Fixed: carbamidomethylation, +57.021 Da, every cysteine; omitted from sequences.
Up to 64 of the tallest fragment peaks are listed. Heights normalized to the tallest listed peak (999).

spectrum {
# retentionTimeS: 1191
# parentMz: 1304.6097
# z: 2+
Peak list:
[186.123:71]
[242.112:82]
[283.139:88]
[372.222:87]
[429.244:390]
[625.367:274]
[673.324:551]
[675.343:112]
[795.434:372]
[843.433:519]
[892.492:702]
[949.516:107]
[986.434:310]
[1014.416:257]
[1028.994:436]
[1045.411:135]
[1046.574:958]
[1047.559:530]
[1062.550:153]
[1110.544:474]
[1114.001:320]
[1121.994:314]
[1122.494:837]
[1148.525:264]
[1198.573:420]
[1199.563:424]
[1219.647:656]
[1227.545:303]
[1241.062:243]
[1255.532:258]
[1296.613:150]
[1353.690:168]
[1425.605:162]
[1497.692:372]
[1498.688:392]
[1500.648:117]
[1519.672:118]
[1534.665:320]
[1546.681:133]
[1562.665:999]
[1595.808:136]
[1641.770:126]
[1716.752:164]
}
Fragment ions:
y4: 372.222
y5 +G: 429.244
y7 +PV: 625.367
y9 +P[Oxidation]G: 795.434
y10 +P: 892.492
y11 +G: 949.516
y12 +P: 1046.574
y15 +P[Oxidation]GH: 1353.690
b11: 1014.416
b14 +P[Oxidation]GA: 1255.532
b16 +P[Oxidation]G: 1425.605
b17 +H: 1562.665
b19 +PG: 1716.752
y2-H2O: 186.123
a11: 986.434
a14: 1227.545
a17: 1534.665
int. P[Oxidation]GA: 242.112
int. GPAG: 283.139
Call: GDRGENGSP[Oxidation]GAP[Oxidation]GAP[Oxidation]GHPGPP[Oxidation]GPVGPAGK
Confidence in the match: speculative

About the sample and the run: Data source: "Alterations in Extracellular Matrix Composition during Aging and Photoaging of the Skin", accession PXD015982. The sample material stems from Homo sapiens. The sample: material: skin, inner arm (sun-protected); extract: insoluble ECM fraction (CNBr digest). Proteins were digested with trypsin. Note that the instrument was LTQ Orbitrap Velos.